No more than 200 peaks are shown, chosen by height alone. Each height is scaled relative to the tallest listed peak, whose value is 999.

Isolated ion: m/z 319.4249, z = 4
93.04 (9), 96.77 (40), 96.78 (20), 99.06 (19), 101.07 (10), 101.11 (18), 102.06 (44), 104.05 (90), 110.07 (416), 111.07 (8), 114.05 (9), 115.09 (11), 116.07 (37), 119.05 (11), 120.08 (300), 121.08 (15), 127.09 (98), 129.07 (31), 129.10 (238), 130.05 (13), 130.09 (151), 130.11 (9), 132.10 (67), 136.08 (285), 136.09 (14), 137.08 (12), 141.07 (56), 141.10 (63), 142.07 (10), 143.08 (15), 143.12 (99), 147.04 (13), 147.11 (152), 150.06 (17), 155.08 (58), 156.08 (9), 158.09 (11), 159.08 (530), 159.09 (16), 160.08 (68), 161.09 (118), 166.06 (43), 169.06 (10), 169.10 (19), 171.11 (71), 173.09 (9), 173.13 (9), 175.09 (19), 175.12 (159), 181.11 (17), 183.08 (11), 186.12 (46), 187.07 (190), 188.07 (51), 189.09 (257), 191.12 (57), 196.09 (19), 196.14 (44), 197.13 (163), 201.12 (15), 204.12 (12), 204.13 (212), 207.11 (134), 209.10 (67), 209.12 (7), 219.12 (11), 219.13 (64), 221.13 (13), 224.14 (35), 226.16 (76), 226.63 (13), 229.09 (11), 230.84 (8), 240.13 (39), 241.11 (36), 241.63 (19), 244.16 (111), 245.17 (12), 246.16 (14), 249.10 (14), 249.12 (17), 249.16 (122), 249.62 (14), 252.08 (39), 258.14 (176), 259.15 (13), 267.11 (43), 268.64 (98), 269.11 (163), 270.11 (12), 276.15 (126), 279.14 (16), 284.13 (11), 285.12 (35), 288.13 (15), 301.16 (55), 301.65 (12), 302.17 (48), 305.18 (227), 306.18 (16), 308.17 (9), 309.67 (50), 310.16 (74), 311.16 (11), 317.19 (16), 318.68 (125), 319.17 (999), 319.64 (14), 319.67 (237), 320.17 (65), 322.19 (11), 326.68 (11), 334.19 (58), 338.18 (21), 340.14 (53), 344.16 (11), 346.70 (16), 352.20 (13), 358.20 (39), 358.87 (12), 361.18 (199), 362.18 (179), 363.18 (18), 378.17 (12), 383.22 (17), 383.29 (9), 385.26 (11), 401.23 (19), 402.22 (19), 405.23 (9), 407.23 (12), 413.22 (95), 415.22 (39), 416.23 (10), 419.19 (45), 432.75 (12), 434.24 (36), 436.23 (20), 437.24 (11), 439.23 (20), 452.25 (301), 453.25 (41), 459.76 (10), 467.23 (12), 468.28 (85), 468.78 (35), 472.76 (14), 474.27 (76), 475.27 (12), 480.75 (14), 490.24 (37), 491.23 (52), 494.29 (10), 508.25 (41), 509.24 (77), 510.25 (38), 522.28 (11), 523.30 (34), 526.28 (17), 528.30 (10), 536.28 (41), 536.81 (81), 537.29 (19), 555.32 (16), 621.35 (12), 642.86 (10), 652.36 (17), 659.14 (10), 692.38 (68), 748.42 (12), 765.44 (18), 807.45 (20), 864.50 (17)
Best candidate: AMHAVIDRHPK (99%)
Molecular formula: C55H91N19O14S; Mass error: -0.7 ppm; Intensity explained: 17%; Backbone bonds with an ion: 8 of 10; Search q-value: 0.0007; Measured neutral mass: 1273.670 Da
Ions assigned: 101.11 is imm K | 104.05 is imm M | 110.07 is imm H | 111.07 is imm H 13C | 129.10 is y1-H2O+ | 130.09 is y1-NH3+ | 130.11 is y1-H2O+ 13C | 147.11 is y1+ | 175.09 is a2+ | 191.12 is y3++ | 226.16 is y2-H2O+ | 244.16 is y2+ | 245.17 is y2+ 13C | 326.68 is y5++ | 340.14 is b3+ | 358.20 is y9+++ | 383.22 is y6++ | 432.75 is y7++ | 439.23 is b8-NH3++ | 459.76 is y8-NH3++ | 468.28 is y8++ | 468.78 is y8++ 13C | 510.25 is b5+ | 528.30 is y9-NH3++ | 536.81 is y9++ | 652.36 is y5+ | 748.42 is y6-NH3+ | 765.44 is y6+ | 864.50 is y7+

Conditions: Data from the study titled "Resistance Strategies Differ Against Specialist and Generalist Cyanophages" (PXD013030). Experimental condition: organism: Synechococcus; treatment: cyanophage infection. enzyme=trypsin. Peptides were fragmented with HCD and the spectra were recorded on Q Exactive.